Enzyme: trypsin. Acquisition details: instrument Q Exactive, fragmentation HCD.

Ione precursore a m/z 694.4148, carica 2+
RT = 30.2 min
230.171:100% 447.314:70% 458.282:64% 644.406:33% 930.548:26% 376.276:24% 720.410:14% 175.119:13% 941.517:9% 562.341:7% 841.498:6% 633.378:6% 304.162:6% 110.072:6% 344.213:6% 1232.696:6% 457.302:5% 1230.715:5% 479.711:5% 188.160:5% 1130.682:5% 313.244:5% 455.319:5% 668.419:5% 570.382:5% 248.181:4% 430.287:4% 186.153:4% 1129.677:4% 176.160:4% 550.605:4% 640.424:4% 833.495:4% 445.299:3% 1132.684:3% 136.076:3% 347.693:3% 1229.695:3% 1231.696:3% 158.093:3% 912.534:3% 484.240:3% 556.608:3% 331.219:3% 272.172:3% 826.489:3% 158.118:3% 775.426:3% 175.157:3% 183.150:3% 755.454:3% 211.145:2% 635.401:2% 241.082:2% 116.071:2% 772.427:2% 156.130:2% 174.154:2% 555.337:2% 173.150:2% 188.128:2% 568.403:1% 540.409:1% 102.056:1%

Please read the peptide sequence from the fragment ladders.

The neutral mass is 1386.815 Da for the 2+ precursor at m/z 694.4148.

y series | from C-terminus | start H2O + H+ (19.018):
y1 376.276: +357.258 = K(+229.16)
y2 447.314: +71.038 = A
y3 562.341: +115.027 = D
y4 633.378: +71.037 = A
y5 720.410: +87.032 = S
y6 833.495: +113.085 = L/I
y7 930.548: +97.053 = P
Difference between MH+ and the last y ion: 457.27 = possibly D + L/I, or E + V, or M + P, after taking off the terminal +229.16 (order not shown)

Stepping through the b ions from the N-terminus, beginning from a proton (1.007):
b? 458.282: +457.275 = possibly D + L/I, or E + V, or M + P, after taking off the terminal +229.16 (order not shown)
b? 555.337: +97.055 = P
b? 668.419: +113.082 = L/I
b? 755.454: +87.035 = S
b? 826.489: +71.035 = A
b? 941.517: +115.028 = D
From the final b ion to the whole peptide (MH+ minus water): 428.29 = possibly A + K(+229.16) (order not shown)

Together the steps give <457.275>PLSADAK(tmt), with each open stretch written as its mass. L stands for leucine or isoleucine, which have the same mass.

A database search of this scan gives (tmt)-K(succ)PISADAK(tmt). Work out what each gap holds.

- (tmt)-K(succ): calculated 457.274, observed 457.275
Total: 1386.812 Da calculated, 1386.815 Da from the precursor.

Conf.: fairly high
Labelled peaks:
- 376.28: y1
- 447.31: y2
- 562.34: y3
- 633.38: y4
- 720.41: y5
- 833.50: y6
- 930.55: y7
- 458.28: b1
- 555.34: b2
- 668.42: b3
- 755.45: b4
- 826.49: b5
- 941.52: b6
- 912.53: y7-H2O
- 430.29: a1
- 640.42: a3
- 183.15: internal PI-CO
- 211.15: internal PI
- 484.24: internal PISAD
- 230.17: cleaved tag